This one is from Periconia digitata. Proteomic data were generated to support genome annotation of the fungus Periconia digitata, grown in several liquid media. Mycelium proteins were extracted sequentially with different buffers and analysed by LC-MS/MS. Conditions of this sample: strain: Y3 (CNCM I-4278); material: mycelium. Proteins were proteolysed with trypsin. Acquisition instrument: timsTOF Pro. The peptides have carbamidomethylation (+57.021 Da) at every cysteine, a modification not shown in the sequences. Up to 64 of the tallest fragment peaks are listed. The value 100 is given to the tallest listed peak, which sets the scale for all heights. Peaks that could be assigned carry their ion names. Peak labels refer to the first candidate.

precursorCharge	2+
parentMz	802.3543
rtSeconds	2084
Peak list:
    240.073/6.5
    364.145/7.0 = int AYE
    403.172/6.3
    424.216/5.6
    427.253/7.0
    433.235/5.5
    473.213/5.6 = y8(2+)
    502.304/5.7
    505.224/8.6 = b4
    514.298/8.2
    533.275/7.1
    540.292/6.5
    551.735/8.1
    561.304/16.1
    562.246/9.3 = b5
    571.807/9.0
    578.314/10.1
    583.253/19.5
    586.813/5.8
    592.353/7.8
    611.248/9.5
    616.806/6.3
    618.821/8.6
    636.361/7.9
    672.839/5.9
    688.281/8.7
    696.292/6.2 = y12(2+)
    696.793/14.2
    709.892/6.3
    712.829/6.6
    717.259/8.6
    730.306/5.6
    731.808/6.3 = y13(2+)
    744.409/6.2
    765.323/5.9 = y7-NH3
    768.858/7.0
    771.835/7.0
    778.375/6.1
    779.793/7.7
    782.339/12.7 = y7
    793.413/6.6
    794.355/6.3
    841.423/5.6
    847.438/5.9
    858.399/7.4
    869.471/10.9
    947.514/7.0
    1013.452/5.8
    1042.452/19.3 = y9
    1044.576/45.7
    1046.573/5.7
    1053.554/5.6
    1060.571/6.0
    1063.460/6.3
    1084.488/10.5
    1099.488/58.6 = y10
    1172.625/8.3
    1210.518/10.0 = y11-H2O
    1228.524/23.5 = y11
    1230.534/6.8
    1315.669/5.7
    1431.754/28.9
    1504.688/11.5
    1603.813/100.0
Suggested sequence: (ac)-VAYEGPYEGNGMFK
Confidence in the match: 0.99
Modifications: acetylation on the N-terminus; Formula: C73H102N16O23S; Mass error: -5.2 ppm; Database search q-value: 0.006; Source protein: NAD(P)-binding protein (PDIGIT_LOCUS2719, A0A9W4XR56); Position in protein: 2-15; Protein's organism: Periconia digitata; Measured neutral mass: 1602.694 Da